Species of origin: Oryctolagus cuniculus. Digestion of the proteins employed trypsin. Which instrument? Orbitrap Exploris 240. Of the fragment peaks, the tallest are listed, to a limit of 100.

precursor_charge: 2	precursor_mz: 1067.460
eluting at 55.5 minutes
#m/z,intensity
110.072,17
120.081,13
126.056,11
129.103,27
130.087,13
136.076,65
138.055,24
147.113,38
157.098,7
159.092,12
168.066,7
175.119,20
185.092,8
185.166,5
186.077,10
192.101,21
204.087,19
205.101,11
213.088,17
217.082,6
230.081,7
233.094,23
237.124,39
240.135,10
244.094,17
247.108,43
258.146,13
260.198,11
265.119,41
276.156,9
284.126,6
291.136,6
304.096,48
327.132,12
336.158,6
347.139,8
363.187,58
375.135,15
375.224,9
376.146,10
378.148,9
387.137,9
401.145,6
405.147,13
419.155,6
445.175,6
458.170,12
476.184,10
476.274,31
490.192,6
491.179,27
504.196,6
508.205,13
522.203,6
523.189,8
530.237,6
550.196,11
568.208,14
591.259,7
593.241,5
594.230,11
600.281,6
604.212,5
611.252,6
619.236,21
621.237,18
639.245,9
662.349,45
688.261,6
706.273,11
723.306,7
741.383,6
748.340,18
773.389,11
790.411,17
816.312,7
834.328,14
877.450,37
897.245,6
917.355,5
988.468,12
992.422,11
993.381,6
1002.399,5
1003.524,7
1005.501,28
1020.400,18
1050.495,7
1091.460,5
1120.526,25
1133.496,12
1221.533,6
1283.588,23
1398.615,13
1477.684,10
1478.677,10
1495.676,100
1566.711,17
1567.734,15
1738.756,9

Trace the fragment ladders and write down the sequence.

Neutral precursor mass: 2132.905 Da, from m/z 1067.460 at charge 2+.

y series (read from the C-terminus; start 19.018, water plus a proton):
y1 147.113: +128.095 = K
y2 276.156: +129.043 = E
y3 363.187: +87.031 = S
y4 476.274: +113.087 = L/I
y5 662.349: +186.075 = W
y6 790.411: +128.062 = Q
y7 877.450: +87.039 = S
y8 1005.501: +128.051 = Q
y9 1120.526: +115.025 = D
y10 1283.588: +163.062 = Y
y11 1398.615: +115.027 = D
y12 1495.676: +97.061 = P
y13 1566.711: +71.035 = A
y15 1738.756: +172.045 = a gap that fits D + G (order open)
MH+ minus the last y ion: 395.16 = a gap, not read here

Start at 1.007 (a proton) and follow the b series from the N-terminus:
b2 265.119: +264.112 = a gap that fits T + Y (order open)
b ion 568.208: +303.089 = a gap, not read here
b ion 639.245: +71.037 = A

b 265.119 plus y 1738.756 differs from the neutral mass plus two protons by 131.04 = M

So far the sequence reads (264.112 Da)M(172.045 Da)APDYDQSQWLSEK, with masses in place of the unread parts. I and L are not distinguished.

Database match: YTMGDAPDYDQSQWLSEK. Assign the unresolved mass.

264.112 Da is YT, whose residues add up to 264.111.
172.045 Da is GD, whose residues add up to 172.048.
Peptide mass: 2132.900 Da (calculated).

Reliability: 99%
Peak annotations: 129.103 = y1-H2O, 130.087 = y1-NH3, 136.076 = immonium Y, 147.113 = y1, 159.092 = immonium W, 185.092 = internal PD-CO, 205.101 = internal TM-CO, 213.088 = internal PD, 217.082 = internal SE, 233.094 = internal TM, 237.124 = a2, 244.094 = internal DQ, 247.108 = b2-H2O, 258.146 = y2-H2O, 265.119 = b2, 276.156 = y2, 284.126 = internal DAP, 304.096 = internal MGD, 363.187 = y3, 375.135 = internal MGDA, 378.148 = b3-H2O, 405.147 = internal TMGD, 476.274 = y4, 491.179 = internal PDYD, 530.237 = internal QSQW, 550.196 = b5-H2O, 568.208 = b5, 611.252 = a6, 619.236 = internal PDYDQ, 621.237 = b6-H2O, 639.245 = b6, 662.349 = y5, 706.273 = internal PDYDQS, 748.340 = y12 2+, 773.389 = y6-NH3, 790.411 = y6, 877.450 = y7, 988.468 = y8-NH3, 1005.501 = y8, 1120.526 = y9, 1283.588 = y10, 1398.615 = y11, 1495.676 = y12, 1566.711 = y13, 1738.756 = y15